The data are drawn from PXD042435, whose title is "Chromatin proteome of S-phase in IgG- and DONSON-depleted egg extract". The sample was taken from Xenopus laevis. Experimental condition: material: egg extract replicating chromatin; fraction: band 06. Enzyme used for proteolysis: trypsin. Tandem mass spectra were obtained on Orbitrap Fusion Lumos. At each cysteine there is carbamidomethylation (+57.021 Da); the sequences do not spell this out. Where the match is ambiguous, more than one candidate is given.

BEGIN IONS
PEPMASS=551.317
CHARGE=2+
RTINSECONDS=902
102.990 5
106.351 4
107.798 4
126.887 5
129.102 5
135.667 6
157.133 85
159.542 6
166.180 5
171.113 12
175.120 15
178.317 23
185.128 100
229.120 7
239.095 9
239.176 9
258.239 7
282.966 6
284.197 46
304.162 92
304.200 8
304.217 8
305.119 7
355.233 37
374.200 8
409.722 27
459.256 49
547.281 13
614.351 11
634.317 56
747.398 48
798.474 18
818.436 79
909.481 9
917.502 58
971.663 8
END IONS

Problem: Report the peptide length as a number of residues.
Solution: 10 residues long.

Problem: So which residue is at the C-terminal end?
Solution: Arginine, R.

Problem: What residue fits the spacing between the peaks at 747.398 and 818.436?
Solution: The gap comes to 71.038. The residue that fits is alanine (A), residue mass 71.037.

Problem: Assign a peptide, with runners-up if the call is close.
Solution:
#1 AIVALSKDER, firm

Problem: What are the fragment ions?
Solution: 175.12: y1, 304.16: y2, 547.28: y4, 634.32: y5, 747.40: y6, 374.20: y6(2+), 818.44: y7, 409.72: y7(2+), 917.50: y8, 459.26: y8(2+), 185.13: b2, 284.20: b3, 355.23: b4, 798.47: b8, 157.13: a2, 171.11: int(VA)

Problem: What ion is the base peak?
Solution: The m/z 185.128 peak is b2, meaning the first 2 residues (AI), charge 1+.

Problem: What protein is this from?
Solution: DNA replication licensing factor mcm2 (mcm2, P55861), residues 448 to 457; it is shared, with other genes numbering 1.

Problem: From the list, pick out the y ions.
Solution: y1, y2, y4, y5, y6, y7 and y8.

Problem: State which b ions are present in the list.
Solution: b2, b3, b4 and b8.